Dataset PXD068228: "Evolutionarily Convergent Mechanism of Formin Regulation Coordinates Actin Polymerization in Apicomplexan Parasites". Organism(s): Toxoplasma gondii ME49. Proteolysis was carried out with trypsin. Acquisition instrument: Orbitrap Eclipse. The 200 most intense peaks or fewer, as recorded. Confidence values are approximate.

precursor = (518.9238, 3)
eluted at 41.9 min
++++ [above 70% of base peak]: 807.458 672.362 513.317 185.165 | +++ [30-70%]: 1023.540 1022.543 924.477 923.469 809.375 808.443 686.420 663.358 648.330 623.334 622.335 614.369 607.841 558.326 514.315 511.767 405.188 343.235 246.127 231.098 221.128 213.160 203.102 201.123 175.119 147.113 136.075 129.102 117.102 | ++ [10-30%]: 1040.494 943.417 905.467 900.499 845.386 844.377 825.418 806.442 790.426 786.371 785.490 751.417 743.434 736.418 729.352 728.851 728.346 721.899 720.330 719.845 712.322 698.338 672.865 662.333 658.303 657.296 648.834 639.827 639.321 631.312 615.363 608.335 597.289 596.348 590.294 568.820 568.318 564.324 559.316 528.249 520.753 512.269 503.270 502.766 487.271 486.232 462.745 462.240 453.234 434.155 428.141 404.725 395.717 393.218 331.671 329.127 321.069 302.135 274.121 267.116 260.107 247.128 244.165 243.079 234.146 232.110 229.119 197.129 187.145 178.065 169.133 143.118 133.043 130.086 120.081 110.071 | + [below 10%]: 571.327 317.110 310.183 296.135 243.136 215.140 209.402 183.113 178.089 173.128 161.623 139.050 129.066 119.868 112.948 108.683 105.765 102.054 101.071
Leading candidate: VC[Carbamidomethyl]C[Carbamidomethyl]IVDGHTPQLR
Estimated confidence: 99%
Other possibilities: nothing close
Molecular formula: C64H107N21O20S2
Theoretical neutral mass: 1553.7443 Da
Bonds covered: 10 of 12
Organism: Toxoplasma gondii
Measured neutral mass: 1553.750 Da
Stretches of unproven order: P10-L12
What each peak is: 175.119 [y1]; 513.317 [y4]; 614.369 [y5]; 751.417 [y6]; 808.443 [y7]; 404.725 [y7 2+]; 923.469 [y8]; 462.240 [y8 2+]; 1022.543 [y9]; 511.767 [y9 2+]; 568.318 [y10 2+]; 648.330 [y11 2+]; 728.346 [y12 2+]; 260.107 [b2]; 596.348 [y5-H2O]; 790.426 [y7-H2O]; 395.717 [y7-H2O 2+]; 905.467 [y8-H2O]; 453.234 [y8-H2O 2+]; 502.766 [y9-H2O 2+]; 559.316 [y10-H2O 2+]; 639.321 [y11-H2O 2+]; 232.110 [a2]; 296.135 [GHT internal]; 434.155 [C[Carbamidomethyl]C[Carbamidomethyl]I internal]; 101.071 [immonium Q]; 110.071 [immonium H]; 133.043 [immonium C(cam)]; 462.745 [y8 2+ isotope]; 503.270 [y9-H2O 2+ isotope]; 512.269 [y9 2+ isotope]; 514.315 [y4 isotope]; 568.820 [y10 2+ isotope]; 639.827 [y11-H2O 2+ isotope]; 648.834 [y11 2+ isotope]; 728.851 [y12 2+ isotope]; 729.352 [y12 2+ 2nd isotope]; 924.477 [y8 isotope]; 1023.540 [y9 isotope]